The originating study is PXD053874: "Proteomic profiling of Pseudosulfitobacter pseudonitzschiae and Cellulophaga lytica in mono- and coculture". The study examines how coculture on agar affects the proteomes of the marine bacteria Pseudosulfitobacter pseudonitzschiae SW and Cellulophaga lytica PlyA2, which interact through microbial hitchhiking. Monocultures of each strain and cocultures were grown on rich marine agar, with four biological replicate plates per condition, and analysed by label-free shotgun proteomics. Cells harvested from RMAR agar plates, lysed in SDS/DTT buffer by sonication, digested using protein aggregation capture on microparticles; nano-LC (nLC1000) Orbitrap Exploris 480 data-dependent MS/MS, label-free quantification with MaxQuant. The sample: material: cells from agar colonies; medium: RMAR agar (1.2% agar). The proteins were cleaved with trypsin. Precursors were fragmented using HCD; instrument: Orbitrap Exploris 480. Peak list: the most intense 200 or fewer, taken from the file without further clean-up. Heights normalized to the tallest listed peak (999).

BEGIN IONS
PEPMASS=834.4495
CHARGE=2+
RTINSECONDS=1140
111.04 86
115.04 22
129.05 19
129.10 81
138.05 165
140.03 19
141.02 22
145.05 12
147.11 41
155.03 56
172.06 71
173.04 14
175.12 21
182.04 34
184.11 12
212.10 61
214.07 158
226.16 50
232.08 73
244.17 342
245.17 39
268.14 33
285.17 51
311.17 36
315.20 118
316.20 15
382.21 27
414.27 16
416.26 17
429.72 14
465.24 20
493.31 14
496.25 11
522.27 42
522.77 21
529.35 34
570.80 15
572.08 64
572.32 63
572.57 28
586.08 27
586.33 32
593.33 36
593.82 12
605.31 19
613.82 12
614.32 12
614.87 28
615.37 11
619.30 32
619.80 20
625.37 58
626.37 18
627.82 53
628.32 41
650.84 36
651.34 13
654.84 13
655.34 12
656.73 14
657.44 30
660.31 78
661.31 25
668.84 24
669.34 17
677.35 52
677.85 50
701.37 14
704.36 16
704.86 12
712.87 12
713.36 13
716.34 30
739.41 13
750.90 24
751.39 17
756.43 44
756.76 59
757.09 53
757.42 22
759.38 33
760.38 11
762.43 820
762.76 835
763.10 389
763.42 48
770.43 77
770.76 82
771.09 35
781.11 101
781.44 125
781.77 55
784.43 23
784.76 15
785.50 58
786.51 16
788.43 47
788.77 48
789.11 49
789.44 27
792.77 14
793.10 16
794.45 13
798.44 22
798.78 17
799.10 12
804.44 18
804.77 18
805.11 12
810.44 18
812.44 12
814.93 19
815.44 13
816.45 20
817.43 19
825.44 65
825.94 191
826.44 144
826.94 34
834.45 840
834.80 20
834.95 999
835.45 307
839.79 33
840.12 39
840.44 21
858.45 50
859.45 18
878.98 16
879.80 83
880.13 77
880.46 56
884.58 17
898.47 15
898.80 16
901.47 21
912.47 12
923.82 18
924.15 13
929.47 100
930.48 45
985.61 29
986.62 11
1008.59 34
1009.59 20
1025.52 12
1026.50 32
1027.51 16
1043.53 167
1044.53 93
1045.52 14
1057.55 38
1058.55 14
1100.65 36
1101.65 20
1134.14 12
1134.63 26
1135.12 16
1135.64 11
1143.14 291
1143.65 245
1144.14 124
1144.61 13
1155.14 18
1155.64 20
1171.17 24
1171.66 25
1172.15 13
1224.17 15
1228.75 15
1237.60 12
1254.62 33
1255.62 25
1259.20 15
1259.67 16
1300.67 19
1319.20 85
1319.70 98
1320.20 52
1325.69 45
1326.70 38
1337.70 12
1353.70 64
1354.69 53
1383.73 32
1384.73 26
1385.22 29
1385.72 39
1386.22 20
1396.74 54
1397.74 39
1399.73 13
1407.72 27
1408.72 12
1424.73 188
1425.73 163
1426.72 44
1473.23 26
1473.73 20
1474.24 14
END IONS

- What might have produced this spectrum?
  {"QRPYDVVANPNVAPK": "99%"}

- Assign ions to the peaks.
  129.10 = y1-H2O, 147.11 = y1, 226.16 = y2-H2O, 244.17 = y2, 245.17 = y2 13C, 268.14 = b2-NH3, 285.17 = b2, 311.17 = internal PNV, 315.20 = y3, 316.20 = y3 13C, 382.21 = internal VANP, 414.27 = y4, 429.72 = b7²⁺, 465.24 = b8²⁺, 522.27 = b9²⁺, 522.77 = b9²⁺ 13C, 570.80 = b10²⁺, 619.30 = b11-NH3²⁺, 619.80 = b11-NH3²⁺ 13C, 625.37 = y6, 626.37 = y6 13C, 627.82 = b11²⁺, 628.32 = b11²⁺ 13C, 660.31 = b5, 661.31 = b5 13C, 668.84 = b12-NH3²⁺, 669.34 = b12-NH3²⁺ 13C, 677.35 = b12²⁺, 677.85 = b12²⁺ 13C, 712.87 = b13²⁺, 739.41 = y7, 759.38 = b6, 760.38 = b6 13C, 825.44 = parent-H2O²⁺, 825.94 = parent-NH3²⁺, 826.44 = parent-NH3²⁺ 13C, 826.94 = parent-NH3²⁺ 13C2, 834.45 = parent²⁺, 834.95 = parent²⁺ 13C, 835.45 = parent²⁺ 13C2, 840.44 = b7-H2O, 858.45 = b7, 859.45 = b7 13C, 1008.59 = y10, 1009.59 = y10 13C, 1025.52 = b9-H2O, 1026.50 = b9-NH3, 1043.53 = b9, 1044.53 = b9 13C, 1237.60 = b11-NH3, 1254.62 = b11, 1255.62 = b11 13C, 1325.69 = a12, 1326.70 = a12 13C, 1353.70 = b12, 1354.69 = b12 13C, 1383.73 = y13, 1384.73 = y13 13C, 1396.74 = a13, 1397.74 = a13 13C, 1424.73 = b13, 1425.73 = b13 13C, 1426.72 = b13 13C2